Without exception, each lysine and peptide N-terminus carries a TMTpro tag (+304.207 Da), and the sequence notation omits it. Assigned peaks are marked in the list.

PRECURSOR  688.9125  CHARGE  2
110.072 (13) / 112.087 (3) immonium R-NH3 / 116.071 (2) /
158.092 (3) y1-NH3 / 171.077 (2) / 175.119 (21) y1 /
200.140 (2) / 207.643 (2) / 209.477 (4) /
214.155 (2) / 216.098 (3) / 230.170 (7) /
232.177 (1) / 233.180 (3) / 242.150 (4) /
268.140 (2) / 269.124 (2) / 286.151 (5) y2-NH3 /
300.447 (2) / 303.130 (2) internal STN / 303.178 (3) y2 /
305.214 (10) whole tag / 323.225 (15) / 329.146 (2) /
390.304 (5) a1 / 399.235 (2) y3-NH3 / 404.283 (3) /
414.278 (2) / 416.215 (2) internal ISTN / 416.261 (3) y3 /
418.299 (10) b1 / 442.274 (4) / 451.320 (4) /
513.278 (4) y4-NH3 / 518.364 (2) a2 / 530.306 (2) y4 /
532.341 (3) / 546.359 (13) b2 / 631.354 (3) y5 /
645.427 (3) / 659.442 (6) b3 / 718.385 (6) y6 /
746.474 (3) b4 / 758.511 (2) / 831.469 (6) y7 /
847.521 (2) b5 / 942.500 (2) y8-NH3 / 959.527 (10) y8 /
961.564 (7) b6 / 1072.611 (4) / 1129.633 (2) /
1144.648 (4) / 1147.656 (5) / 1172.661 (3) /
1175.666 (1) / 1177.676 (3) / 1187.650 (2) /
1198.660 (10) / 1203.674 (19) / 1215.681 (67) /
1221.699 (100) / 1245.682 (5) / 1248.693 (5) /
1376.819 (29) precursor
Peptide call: LQISTNLQR 0.99
Mods: only the fixed ones; Calculated monoisotopic mass: 1375.8108 Da; Share of listed intensity explained: 34%; Bonds covered: 8 of 8; Taxon: Homo sapiens; Neutral mass: 1375.810 Da; Residues whose order the peaks leave open: none

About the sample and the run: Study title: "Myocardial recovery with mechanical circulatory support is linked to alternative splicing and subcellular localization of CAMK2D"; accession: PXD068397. Organism of origin: Homo sapiens. Enzymatic digestion was performed using trypsin. The measurements were made on Q Exactive HF-X. Peaks come from MaxQuant's processed lists, in which most multiply charged fragments are given as 1+.